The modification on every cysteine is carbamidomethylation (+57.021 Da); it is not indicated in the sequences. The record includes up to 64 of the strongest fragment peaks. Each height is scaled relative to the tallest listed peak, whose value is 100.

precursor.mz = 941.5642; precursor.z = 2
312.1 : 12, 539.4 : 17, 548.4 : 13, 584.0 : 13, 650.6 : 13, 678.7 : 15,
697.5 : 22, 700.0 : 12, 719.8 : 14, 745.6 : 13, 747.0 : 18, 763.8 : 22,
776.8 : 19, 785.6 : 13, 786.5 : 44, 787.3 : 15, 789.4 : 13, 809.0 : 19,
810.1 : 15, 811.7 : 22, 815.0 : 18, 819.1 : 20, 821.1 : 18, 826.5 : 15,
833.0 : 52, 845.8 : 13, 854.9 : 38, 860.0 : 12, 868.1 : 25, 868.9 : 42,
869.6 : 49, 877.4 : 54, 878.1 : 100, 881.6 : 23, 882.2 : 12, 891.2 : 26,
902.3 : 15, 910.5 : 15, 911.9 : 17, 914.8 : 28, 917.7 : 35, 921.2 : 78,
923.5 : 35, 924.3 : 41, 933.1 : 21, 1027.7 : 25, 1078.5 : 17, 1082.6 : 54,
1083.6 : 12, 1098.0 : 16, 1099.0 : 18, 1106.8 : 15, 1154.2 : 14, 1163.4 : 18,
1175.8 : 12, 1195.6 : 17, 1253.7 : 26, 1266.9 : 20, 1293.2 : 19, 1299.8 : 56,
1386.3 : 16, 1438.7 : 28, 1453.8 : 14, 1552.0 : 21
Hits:
  INEILSNALKRGEIIAK (prob. 99%)
Modifications: none
Precursor mass error: +4.8 ppm
Backbone bonds with an ion: 7 of 16
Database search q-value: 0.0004
Protein match: Heterogeneous nuclear ribonucleoprotein M (HNRNPM, P52272)
Location: 372-388
Taxon: Homo sapiens
Ion assignments: 1299.8 (y12+) | 833.0 (b15++) | 786.5 (y7+) | 868.9 (b16++) | 914.8 (y8+) | 1027.7 (y9+) | 1552.0 (b14+) | 650.6 (y12++)

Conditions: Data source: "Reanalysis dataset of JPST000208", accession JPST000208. The sample was taken from Homo sapiens. Recorded for this sample: material: cultured cells; health: colorectal cancer; mixed cell lines: SW480 (non-metastatic) and SW620 (metastatic). enzyme=trypsin. Instrument of acquisition: LTQ Orbitrap Velos. MS2 resolution: low (0.5 m/z tolerance).